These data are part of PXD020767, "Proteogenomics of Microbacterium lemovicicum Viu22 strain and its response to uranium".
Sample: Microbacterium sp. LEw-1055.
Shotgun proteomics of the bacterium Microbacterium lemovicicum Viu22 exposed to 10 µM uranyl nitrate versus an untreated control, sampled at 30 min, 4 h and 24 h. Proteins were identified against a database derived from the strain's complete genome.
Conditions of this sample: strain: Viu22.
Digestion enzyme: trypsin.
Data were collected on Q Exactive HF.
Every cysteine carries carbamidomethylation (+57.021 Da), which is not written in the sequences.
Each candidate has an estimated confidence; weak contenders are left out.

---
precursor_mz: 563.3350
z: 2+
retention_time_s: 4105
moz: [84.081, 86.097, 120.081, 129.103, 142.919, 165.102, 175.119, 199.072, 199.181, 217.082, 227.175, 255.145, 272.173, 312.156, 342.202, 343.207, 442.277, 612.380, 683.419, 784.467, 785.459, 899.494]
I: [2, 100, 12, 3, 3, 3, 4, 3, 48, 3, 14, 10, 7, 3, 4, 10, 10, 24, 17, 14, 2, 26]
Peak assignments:
m/z 175.119: y1 +R
m/z 272.173: y2 +P
m/z 343.207: y3 +A
m/z 442.277: y4 +V
m/z 612.380: y6 +GL
m/z 683.419: y7 +A
m/z 784.467: y8 +T
m/z 899.494: y9 +D
m/z 227.175: b2 +LL
m/z 342.202: b3 +D
m/z 255.145: y2-NH3
m/z 199.181: a2
m/z 199.072: int DT-H2O
m/z 217.082: int DT
m/z 86.097: immonium L/I
Hits:
1. LLDTAGLVAPR - 75%
2. ILDTAGLVAPR - 20%